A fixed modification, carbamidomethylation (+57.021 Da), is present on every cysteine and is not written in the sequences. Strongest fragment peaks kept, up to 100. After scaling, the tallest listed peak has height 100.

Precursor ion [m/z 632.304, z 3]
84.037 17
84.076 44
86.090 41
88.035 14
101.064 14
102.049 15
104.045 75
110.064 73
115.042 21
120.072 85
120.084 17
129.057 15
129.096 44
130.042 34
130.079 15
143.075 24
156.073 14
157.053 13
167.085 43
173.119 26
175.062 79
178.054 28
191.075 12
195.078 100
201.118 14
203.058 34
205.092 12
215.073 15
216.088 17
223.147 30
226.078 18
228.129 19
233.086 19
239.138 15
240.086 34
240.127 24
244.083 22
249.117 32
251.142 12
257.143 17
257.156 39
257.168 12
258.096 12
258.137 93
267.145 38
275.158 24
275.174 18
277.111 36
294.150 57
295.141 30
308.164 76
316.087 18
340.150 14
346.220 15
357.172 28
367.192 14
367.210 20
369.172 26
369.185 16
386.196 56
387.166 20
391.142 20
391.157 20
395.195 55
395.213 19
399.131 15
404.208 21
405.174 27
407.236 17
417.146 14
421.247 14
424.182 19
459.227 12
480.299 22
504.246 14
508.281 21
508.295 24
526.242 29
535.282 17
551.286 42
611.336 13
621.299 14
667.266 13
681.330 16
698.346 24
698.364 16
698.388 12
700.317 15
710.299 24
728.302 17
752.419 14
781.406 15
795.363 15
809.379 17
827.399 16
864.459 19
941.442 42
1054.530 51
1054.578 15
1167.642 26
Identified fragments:
y2 +QK	275.174
y3 +E	404.208
y4 +F	551.286
y5 +F	698.346
y6 +E	827.399
y7 +N	941.442
y8 +I	1054.530
y13²⁺	781.406
b7	728.302
y3-H2O	386.196
y4-H2O²⁺	267.145
y5-NH3	681.330
y6-H2O	809.379
b4-H2O	417.146
b7-H2O	710.299
b10-NH3²⁺	526.242
a7	700.317
imm. F	120.084
Best candidate: DSMTVGHIINEFFEQK
Conf.: 0.99
Runners-up: n/a
Mods: none
Protein match: Lysine--tRNA ligase (lysS, P37477)
Organism: Bacillus subtilis

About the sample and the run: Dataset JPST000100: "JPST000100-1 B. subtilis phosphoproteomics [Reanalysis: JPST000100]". This one is from Bacillus subtilis. Sample conditions: extract: phosphopeptide enrichment. enzyme=trypsin. Instrument = TripleTOF 5600.